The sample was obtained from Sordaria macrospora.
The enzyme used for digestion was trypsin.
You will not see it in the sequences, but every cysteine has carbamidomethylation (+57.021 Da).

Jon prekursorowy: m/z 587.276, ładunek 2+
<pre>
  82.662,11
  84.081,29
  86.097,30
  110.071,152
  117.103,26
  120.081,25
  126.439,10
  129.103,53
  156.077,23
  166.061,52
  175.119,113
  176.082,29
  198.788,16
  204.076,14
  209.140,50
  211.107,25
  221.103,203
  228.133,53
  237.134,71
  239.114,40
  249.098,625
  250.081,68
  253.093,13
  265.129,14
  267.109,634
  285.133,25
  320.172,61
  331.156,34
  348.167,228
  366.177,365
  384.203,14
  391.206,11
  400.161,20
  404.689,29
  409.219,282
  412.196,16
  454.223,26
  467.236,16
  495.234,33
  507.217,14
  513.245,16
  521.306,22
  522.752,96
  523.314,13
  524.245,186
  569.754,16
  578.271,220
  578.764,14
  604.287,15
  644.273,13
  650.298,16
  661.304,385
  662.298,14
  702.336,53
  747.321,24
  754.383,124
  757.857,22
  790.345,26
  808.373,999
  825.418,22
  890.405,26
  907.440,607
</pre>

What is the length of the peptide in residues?
9 residues.

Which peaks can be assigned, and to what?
[(175.119, "y1 +R"), (409.219, "y3 +SF"), (524.245, "y4 +D"), (661.304, "y5 +H"), (331.156, "y5 2+"), (808.373, "y6 +F"), (404.689, "y6 2+"), (907.440, "y7 +V"), (454.223, "y7 2+"), (522.752, "y8 2+ +H"), (267.109, "b2 +EH"), (366.177, "b3 +V"), (513.245, "b4 +F"), (650.298, "b5 +H"), (391.206, "y3-H2O"), (507.217, "y4-NH3"), (644.273, "y5-NH3"), (249.098, "b2-H2O"), (348.167, "b3-H2O"), (495.234, "b4-H2O"), (747.321, "b6-H2O"), (239.114, "a2"), (578.271, "precursor-H2O 2+"), (578.764, "precursor-NH3 2+"), (209.140, "int HV-CO"), (237.134, "int HV"), (253.093, "int HD"), (285.133, "int FH"), (384.203, "int HVF"), (400.161, "int FHD"), (110.071, "immonium H"), (120.081, "immonium F")]

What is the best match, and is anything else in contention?
EHVFHDSFR
Est. probability: 99%

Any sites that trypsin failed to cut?
None were missed.

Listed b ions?
b2, b3, b4 and b5.

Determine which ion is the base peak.
The peak at m/z 808.373 is the ion y6, which here means the last 6 residues (FHDSFR), charge 1+.

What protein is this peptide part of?
HECT-type E3 ubiquitin transferase (SMACR_06263, A0A8S8ZDN5), residues 3642 to 3650.